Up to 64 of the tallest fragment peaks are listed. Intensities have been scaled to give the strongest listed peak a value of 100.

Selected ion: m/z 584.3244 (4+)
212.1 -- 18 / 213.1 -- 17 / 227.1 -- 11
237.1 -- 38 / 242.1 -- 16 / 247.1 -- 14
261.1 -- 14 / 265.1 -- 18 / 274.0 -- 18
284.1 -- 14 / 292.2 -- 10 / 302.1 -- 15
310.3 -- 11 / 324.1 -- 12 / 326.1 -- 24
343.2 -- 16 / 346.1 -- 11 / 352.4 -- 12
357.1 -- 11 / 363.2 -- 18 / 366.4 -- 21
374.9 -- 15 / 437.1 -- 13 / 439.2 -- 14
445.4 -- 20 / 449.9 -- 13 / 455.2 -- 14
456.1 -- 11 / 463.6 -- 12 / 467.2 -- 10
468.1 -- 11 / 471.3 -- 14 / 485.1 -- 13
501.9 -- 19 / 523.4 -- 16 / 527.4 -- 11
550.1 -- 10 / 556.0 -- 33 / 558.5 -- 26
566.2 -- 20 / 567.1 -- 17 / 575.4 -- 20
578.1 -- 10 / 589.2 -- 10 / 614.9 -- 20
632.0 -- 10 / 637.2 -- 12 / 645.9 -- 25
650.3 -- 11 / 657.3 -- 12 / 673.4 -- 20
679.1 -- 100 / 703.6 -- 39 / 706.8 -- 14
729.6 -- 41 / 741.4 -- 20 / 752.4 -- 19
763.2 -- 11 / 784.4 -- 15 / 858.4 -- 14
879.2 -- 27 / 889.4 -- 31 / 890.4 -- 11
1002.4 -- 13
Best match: YTVLTGNQTGALLLHYLLSEK (0.99)
Modifications: none
Precursor error: +2.3 ppm
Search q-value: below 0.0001
Protein match: Phosphoglucomutase (pgcA, P18159)
Species: Bacillus subtilis
Precursor neutral mass: 2333.268 Da
Peak assignments:
- 237.1: a2
- 247.1: b2-H2O
- 265.1: b2
- 346.1: b3-H2O or y3-NH3
- 363.2: y3
- 589.2: y5
- 614.9: y10++
- 650.3: y11++
- 679.1: y12++
- 729.6: y13++
- 752.4: y6
- 879.2: y16++
- 889.4: y7
- 890.4: y7 isotope
- 1002.4: y8

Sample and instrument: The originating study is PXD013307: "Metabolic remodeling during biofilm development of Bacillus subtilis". The sample under study is from Bacillus subtilis subsp. subtilis NCIB 3610 = ATCC 6051 = DSM 10. The sample: strain: NCIB 3610; material: pellicle biofilm cells; time: 28 h. Enzyme used for proteolysis: trypsin. MS/MS fragmentation: HCD. Low-resolution MS/MS; allow 0.5 m/z on fragment masses.